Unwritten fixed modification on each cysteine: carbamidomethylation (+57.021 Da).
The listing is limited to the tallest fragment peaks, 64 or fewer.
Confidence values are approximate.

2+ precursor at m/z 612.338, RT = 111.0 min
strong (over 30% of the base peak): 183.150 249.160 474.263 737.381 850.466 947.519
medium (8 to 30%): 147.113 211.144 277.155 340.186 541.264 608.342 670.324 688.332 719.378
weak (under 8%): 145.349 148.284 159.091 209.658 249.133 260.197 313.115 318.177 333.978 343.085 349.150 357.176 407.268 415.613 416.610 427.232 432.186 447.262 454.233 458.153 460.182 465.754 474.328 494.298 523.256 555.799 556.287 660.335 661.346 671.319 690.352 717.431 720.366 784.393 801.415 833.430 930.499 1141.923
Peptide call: IYPLENSFIK (confidence 0.90); alternatively LYPLENSFIK (confidence 0.10)
Modifications: none; Molecular formula: C59H90N12O16; Calculated mass: 1222.6598 Da; Backbone bonds with an ion: 9 of 9; Observed mass: 1222.661 Da; Residues the ladder does not order: none
Annotated peaks under the best match:
147.113 → y1
183.150 → int(PL-28)
211.144 → int(PL)
249.160 → a2
260.197 → y2
277.155 → b2
340.186 → int(PLE)
349.150 → int(NSF)
357.176 → int(LEN)
407.268 → y3
454.233 → int(PLEN)
465.754 → y8-17^2+
474.263 → y8^2+
494.298 → y4
541.264 → int(PLENS)
555.799 → y9^2+
608.342 → y5
688.332 → int(PLENSF)
719.378 → y6-18
737.381 → y6
850.466 → y7
930.499 → y8-17
947.519 → y8

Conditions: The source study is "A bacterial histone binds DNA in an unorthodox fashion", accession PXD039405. Recorded for this sample: organism: Bdellovibrio bacteriovorus; material: cells; extract: whole cell extract; method: Q Exactive, HCD, 120 min gradient. enzyme=trypsin. The experiment used HCD for fragmentation.